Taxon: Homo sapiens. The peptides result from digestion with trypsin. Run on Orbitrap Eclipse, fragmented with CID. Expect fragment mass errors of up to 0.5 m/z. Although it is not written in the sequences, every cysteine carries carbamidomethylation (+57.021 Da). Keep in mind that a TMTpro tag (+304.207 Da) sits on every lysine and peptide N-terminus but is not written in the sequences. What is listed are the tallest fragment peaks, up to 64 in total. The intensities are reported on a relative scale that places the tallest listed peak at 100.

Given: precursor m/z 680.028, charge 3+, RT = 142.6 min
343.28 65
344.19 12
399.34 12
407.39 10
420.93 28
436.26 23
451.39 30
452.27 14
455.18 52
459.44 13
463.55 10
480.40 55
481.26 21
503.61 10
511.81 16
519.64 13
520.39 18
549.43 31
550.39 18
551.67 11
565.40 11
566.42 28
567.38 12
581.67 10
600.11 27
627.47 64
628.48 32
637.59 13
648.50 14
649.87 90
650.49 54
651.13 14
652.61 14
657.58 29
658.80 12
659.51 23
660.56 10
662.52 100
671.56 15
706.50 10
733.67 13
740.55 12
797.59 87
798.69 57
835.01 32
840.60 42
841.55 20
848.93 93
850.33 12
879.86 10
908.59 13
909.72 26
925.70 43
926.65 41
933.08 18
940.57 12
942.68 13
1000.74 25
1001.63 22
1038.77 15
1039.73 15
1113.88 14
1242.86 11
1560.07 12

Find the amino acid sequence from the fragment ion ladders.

With a charge of 3+, the precursor at m/z 680.028 amounts to 2037.062 Da as a neutral molecule.

y series read C-terminus first; origin at water plus a proton (19.018):
y(n) 343.28: +324.26 = an unresolved gap
y(n) 480.40: +137.12 = H
y(n) 627.47: +147.07 = F
y(n) 740.55: +113.08 = L/I
y(n) 797.59: +57.04 = G
y(n) 925.70: +128.11 = Q
y(n) 1038.77: +113.07 = L/I
Going from the last y ion to the whole peptide (MH+): 999.30 = an unresolved gap

b fragments, read from the N-terminus, starting with one proton (1.007):
b1 436.26: +435.25 = M with the terminal +304.21
b2 549.43: +113.17 = L/I
b4 840.60: +291.17 = possibly C(+57.02) + M, or Q + Y
b5 1000.74: +160.14 = C(+57.02)

Partial sequence: ML[291.17]CLQGLFH[324.26]. Any L could be I.

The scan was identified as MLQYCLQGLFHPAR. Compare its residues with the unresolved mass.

291.17: QY, 291.122 by calculation
324.26: PAR, 324.191 by calculation
Total: 2037.061 Da calculated, 2037.062 Da from the precursor.

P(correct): 99%
Peak annotations:
- 343.28: y(3)
- 480.40: y(4)
- 627.47: y(5)
- 740.55: y(6)
- 797.59: y(7)
- 399.34: y(7)++
- 925.70: y(8)
- 463.55: y(8)++
- 1038.77: y(9)
- 600.11: y(10)++
- 436.26: b(1)
- 549.43: b(2)
- 840.60: b(4)
- 1000.74: b(5)
- 649.87: b(8)++
- 706.50: b(9)++
- 848.93: b(11)++
- 908.59: y(8)-NH3
- 659.51: b(3)-H2O
- 481.26: y(4) isotope
- 628.48: y(5) isotope
- 660.56: b(3)-H2O isotope
- 798.69: y(7) isotope
- 841.55: b(4) isotope